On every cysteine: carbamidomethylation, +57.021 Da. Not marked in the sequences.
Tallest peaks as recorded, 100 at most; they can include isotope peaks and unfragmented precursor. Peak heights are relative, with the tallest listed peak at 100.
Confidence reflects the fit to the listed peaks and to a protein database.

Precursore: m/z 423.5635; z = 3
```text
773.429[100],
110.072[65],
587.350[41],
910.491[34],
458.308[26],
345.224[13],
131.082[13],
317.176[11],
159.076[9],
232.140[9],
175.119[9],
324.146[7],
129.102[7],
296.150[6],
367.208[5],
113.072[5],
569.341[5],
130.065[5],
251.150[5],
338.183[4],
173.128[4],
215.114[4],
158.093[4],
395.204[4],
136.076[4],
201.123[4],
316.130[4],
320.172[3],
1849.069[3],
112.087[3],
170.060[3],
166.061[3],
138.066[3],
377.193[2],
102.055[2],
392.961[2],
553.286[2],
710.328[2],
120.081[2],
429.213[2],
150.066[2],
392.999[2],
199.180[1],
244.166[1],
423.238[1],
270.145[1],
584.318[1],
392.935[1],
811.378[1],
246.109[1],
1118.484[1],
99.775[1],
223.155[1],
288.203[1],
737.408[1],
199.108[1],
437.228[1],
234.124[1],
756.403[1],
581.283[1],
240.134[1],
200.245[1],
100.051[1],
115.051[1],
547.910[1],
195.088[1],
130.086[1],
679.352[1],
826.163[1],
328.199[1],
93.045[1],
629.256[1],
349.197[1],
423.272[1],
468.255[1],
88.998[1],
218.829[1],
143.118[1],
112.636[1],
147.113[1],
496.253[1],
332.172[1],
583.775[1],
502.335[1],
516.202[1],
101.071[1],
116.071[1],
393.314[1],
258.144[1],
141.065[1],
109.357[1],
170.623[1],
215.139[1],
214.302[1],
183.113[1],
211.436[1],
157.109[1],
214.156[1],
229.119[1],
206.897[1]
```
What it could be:
* TGSLHWELLGR (0.99)
Modifications: none; Monoisotopic mass: 1267.6673 Da; Share of listed intensity explained: 80%; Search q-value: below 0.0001; Source protein: omega-amidase (A0A5K4F420); Observed mass: 1267.669 Da; Order not fixed by the main ion series: none
Annotation: 102.055 [immonium E]; 110.072 [immonium H]; 112.087 [immonium R-NH3]; 131.082 [a2+]; 141.065 [b2-H2O+]; 157.109 [y1-H2O+]; 158.093 [y1-NH3+]; 159.076 [b2+]; 173.128 [int SL-CO]; 175.119 [y1+]; 183.113 [int SL-H2O]; 201.123 [int SL]; 215.114 [y2-NH3+]; 223.155 [int LH-CO]; 232.140 [y2+]; 240.134 [int GSL-H2O]; 246.109 [b3+]; 251.150 [int LH]; 258.144 [int GSL]; 296.150 [int HW-CO]; 316.130 [int WE]; 320.172 [int SLH-H2O]; 324.146 [int HW]; 328.199 [y3-NH3+]; 338.183 [int SLH]; 345.224 [y3+]; 395.204 [int GSLH]; 429.213 [int WEL]; 437.228 [int LHW]; 458.308 [y4+]; 468.255 [a5+]; 496.253 [b5+]; 569.341 [y5-H2O+]; 584.318 [y10++]; 587.350 [y5+]; 756.403 [y6-NH3+]; 773.429 [y6+]; 811.378 [b7+]; 910.491 [y7+]

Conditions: In terms of species, the sample is from Schistosoma mansoni. Experimental condition: material: esophageal fragment; time: adult, 45 days after mouse infection. For digestion, trypsin was used.